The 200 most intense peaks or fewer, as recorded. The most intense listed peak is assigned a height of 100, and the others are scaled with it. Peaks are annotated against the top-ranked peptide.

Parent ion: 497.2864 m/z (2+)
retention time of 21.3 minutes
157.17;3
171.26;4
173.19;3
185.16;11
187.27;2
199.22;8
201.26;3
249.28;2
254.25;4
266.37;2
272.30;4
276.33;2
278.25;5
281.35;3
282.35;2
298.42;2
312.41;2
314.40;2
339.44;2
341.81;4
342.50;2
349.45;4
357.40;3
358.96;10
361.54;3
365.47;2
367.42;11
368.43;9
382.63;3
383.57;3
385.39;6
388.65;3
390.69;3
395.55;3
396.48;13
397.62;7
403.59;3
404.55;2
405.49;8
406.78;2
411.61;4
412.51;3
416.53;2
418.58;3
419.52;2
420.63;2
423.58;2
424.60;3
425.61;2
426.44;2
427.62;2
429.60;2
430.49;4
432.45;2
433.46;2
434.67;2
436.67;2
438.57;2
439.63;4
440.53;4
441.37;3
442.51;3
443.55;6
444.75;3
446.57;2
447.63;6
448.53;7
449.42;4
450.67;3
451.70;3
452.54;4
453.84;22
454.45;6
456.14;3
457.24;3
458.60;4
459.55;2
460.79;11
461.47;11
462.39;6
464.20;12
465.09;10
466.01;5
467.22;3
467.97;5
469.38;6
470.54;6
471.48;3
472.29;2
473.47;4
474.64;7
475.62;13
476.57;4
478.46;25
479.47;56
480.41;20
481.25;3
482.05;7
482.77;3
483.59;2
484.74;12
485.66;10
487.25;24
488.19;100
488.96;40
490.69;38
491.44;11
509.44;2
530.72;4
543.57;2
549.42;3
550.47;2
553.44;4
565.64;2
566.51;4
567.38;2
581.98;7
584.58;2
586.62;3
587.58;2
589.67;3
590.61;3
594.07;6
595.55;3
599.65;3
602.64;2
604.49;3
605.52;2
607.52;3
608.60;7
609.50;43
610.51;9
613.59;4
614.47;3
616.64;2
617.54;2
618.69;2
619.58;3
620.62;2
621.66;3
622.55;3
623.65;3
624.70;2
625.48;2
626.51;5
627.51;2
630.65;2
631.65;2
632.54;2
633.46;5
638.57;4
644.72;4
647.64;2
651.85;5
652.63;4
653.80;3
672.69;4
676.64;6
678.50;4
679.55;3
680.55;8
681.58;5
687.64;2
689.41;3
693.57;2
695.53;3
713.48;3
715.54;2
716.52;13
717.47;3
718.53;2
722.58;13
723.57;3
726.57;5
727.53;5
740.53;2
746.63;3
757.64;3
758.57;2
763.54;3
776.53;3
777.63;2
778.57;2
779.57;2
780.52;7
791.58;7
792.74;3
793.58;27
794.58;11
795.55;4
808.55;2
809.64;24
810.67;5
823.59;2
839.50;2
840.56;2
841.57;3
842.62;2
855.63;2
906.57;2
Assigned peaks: 281.35: y3, 609.50: y6, 722.58: y7, 809.64: y8, 405.49: y8++, 453.84: y9++, 185.16: b2, 272.30: b3, 385.39: b4, 626.51: b6, 713.48: b7, 841.57: b9, 478.46: y5-H2O, 367.42: b4-H2O, 488.19: precursor-H2O++, 610.51: y6 isotope, 627.51: b6 isotope, 723.57: y7 isotope, 810.67: y8 isotope, 842.62: b9 isotope
Peptide call: SPSLLQSGAK[Label:13C(6)], probability 98%
Formula: C36[13C]6H74N12O15 | Theoretical neutral mass: 992.5598 Da | Error: -1.6 ppm | Cleavages seen: 7 of 9 | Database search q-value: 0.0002 | Observed mass: 992.558 Da | Residues the ladder does not order: L5-Q6, G8-A9

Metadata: This one is from Homo sapiens. SILAC heavy/light cells mixed, anti-FLAG iChIP, short SDS-PAGE cut into 6 gel pieces, in-gel trypsin digestion; nano-LC C18 reversed phase on LTQ Orbitrap Velos. Sample details: strain: HCT116; material: cells; treatment: anti-FLAG immunoprecipitation (iChIP of p16INK4A locus). Protease for the digest: trypsin. Instrument and fragmentation method: LTQ Orbitrap Velos, CID. Low-resolution MS/MS; allow 0.5 m/z on fragment masses.